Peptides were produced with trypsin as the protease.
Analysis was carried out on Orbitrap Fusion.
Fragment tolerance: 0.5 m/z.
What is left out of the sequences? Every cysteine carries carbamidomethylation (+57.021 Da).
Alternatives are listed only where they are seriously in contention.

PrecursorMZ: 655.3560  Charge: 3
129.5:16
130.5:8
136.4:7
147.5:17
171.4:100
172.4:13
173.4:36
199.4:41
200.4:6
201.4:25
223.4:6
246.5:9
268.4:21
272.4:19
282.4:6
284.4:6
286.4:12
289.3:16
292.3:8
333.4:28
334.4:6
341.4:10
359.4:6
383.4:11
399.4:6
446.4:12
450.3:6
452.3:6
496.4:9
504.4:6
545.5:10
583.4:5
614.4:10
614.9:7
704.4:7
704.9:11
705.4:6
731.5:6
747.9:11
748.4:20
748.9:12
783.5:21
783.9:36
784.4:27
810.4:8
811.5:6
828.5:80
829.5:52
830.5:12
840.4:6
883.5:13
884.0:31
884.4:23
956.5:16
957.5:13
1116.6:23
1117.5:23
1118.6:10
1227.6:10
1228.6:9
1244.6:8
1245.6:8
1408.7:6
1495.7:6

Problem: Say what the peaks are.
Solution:
- 147.5: y1
- 246.5: y2
- 333.4: y3
- 446.4: y4
- 545.5: y5
- 731.5: y7
- 828.5: y8
- 956.5: y9
- 1116.6: y10
- 1244.6: y11
- 704.4: y12++
- 747.9: y13++
- 783.5: y14++
- 840.4: y15++
- 884.0: y16++
- 199.4: b2
- 286.4: b3
- 399.4: b4
- 268.4: b3-H2O
- 171.4: a2
- 136.4: Imm-Y
- 829.5: y8 13C

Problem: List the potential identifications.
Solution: VVSIASYQCKPGEVISVK 0.99

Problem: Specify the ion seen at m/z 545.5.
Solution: The peak at m/z 545.5 belongs to y5, i.e. the last 5 residues (VISVK), charge 1+.

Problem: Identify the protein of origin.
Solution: Small ribosomal subunit protein uS4 (rpsD, Q119M5), residues 123 to 140.